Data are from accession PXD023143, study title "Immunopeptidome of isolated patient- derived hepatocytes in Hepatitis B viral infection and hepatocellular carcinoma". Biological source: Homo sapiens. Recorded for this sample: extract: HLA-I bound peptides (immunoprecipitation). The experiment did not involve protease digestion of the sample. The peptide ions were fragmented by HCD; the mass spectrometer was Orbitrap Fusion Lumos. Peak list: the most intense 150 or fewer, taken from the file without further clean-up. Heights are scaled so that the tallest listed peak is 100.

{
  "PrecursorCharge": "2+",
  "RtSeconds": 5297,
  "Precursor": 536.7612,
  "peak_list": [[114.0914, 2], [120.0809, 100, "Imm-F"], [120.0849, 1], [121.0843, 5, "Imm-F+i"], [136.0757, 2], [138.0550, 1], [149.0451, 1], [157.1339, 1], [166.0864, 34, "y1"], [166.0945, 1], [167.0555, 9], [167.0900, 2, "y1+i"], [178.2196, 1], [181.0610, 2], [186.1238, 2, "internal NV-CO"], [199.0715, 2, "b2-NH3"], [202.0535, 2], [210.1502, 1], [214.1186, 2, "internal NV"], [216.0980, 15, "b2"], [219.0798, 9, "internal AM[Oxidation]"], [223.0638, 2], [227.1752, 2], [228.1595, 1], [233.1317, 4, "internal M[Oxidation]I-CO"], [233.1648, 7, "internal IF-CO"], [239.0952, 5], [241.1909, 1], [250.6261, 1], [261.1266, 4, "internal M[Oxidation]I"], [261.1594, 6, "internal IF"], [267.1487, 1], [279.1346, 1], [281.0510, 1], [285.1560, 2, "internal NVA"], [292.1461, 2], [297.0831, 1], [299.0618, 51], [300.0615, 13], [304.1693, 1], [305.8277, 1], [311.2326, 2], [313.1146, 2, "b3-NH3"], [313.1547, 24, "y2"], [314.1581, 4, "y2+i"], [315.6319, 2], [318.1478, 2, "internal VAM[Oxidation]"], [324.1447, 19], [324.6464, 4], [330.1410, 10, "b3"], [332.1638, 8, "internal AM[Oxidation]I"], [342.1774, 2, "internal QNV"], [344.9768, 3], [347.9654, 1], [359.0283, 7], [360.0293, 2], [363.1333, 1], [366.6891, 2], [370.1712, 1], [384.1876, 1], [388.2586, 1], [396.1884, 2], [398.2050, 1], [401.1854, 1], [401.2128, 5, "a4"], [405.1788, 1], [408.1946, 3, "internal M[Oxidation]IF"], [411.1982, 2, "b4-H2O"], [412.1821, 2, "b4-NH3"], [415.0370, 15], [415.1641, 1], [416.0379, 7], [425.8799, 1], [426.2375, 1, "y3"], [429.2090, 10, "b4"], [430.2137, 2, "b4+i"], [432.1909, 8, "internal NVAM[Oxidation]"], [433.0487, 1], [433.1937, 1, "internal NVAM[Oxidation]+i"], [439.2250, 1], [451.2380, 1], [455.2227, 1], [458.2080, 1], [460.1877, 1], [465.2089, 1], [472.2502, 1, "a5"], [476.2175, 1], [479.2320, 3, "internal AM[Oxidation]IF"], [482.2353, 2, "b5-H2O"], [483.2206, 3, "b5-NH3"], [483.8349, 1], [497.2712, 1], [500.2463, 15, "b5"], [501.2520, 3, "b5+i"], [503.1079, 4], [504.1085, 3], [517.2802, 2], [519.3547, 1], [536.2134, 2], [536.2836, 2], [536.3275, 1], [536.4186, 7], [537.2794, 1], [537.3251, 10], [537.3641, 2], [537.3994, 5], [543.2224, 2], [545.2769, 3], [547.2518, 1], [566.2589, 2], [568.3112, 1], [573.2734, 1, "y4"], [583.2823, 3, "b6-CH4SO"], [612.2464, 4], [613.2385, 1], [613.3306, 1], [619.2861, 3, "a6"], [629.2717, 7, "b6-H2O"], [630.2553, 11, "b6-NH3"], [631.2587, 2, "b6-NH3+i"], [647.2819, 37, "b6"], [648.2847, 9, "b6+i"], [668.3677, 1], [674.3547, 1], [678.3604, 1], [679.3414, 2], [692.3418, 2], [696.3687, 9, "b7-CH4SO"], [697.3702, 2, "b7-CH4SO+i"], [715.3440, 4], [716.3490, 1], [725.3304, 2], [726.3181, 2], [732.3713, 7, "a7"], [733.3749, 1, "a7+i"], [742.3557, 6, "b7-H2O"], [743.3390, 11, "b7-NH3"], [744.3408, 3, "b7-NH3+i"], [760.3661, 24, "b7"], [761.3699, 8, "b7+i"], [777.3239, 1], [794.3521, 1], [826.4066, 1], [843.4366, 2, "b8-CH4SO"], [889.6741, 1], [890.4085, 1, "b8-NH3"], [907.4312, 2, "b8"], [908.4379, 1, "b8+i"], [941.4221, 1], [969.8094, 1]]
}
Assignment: SQNVAM[Oxidation]IFF 0.99
Modified residues: oxidation on M6 | Calculated mass: 1071.5059 Da | Backbone bonds with an ion: 7 of 8 | Protein match: Corticotropin-releasing factor-binding protein (CRHBP, P24387) | Organism: Homo sapiens